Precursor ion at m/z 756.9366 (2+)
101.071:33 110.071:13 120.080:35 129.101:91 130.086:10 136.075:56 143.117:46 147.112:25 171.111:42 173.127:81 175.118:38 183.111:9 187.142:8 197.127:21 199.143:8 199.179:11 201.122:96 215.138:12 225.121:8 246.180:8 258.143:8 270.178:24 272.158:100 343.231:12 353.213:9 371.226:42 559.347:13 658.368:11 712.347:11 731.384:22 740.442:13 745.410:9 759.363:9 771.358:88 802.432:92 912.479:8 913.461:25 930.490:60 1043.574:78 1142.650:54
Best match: TVAVVLQGGETVLAR
Conf.: 99%
Formula: C66H117N19O21
Theoretical neutral mass: 1511.8671 Da
Backbone bonds with an ion: 9 of 14
Taxon: Streptomyces coelicolor
Observed mass: 1511.859 Da
Order taken from the database: T1-V2, G9-E10, T11-A14
Peak labels: [(101.071, "Imm-Q"), (143.117, "internal-VA-28"), (171.111, "internal-VA"), (173.127, "a2"), (175.118, "y1"), (183.111, "b2-18"), (199.143, "internal-VV"), (201.122, "b2"), (270.178, "internal-VAV"), (272.158, "b3"), (343.231, "a4"), (353.213, "b4-18"), (371.226, "b4"), (559.347, "y5"), (745.410, "y7"), (802.432, "y8"), (912.479, "y9-18"), (913.461, "y9-17"), (930.490, "y9"), (1043.574, "y10"), (1142.650, "y11")]

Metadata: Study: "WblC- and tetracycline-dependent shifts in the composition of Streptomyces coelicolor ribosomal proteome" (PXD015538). Sample organism: Streptomyces coelicolor A3(2). The sample: strain: A3(2); material: 70S ribosome fraction; genotype: wblC deletion mutant; treatment: tetracycline; dose: 0.25 µg/ml; time: 2 h. Proteins were proteolysed with trypsin. MS instrument: Q Exactive | fragmentation: HCD.